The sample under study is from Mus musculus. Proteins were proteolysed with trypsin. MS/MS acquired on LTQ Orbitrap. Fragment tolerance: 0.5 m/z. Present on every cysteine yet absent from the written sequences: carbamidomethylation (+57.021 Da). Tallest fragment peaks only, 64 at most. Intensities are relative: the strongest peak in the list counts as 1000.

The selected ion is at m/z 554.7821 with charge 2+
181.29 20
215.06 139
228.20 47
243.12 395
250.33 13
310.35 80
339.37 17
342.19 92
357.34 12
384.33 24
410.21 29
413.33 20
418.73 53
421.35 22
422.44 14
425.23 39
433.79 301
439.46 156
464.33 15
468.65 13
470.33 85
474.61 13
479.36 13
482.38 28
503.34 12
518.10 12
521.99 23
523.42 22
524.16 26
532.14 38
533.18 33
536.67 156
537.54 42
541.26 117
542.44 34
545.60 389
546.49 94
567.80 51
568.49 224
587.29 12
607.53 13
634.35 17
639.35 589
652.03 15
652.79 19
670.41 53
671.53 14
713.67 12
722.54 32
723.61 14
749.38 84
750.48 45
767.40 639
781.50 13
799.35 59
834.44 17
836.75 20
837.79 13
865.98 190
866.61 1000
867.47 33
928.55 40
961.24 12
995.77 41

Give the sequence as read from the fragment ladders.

A precursor at m/z 554.7821 with charge 2+ means a neutral mass of 1107.550 Da.

y series, read from the C-terminus, beginning at water plus a proton (19.018):
y 181.29: +162.27 = residues not identified by this step
y 310.35: +129.06 = E
y 439.46: +129.11 = E
y 568.49: +129.03 = E
y 639.35: +70.86 = A
y 767.40: +128.05 = K/Q
y 866.61: +99.21 = V
Final y -> MH+: 241.95 = perhaps E + L/I, or K/Q + N (order unknown)

b ladder as read from the N-terminus, with a proton (1.007) as the base:
b2 243.12: +242.11 = perhaps E + L/I, or K/Q + N (order unknown)
b3 342.19: +99.07 = V
b4 470.33: +128.14 = K/Q
b5 541.26: +70.93 = A
b6 670.41: +129.15 = E
b7 799.35: +128.94 = E
b8 928.55: +129.20 = E
Mass difference, last b ion to MH+ minus H2O: 162.00 = residues not identified by this step

Reading, N- to C-terminus: [gap 242.11]V(K/Q)AEEE[gap 162.27] (unresolved stretches are given as masses).

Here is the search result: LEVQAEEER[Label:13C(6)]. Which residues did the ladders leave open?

LE weighs 242.127, for the gap of 242.11.
R[Label:13C(6)] weighs 162.121, for the gap of 162.27.
Total: 1107.550 Da calculated, 1107.550 Da from the precursor.

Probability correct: 99%
Interpreted peaks: 181.29: y1; 215.06: a2; 243.12: b2; 310.35: y2; 342.19: b3; 384.33: y6²⁺; 421.35: y3-H2O; 433.79: y7²⁺; 439.46: y3; 470.33: b4; 523.42: b5-H2O; 541.26: b5; 542.44: b5 M+1; 545.60: parent-H2O²⁺; 568.49: y4; 639.35: y5; 670.41: b6; 671.53: b6 M+1; 749.38: y6-H2O; 767.40: y6; 799.35: b7; 866.61: y7; 867.47: y7 M+1; 928.55: b8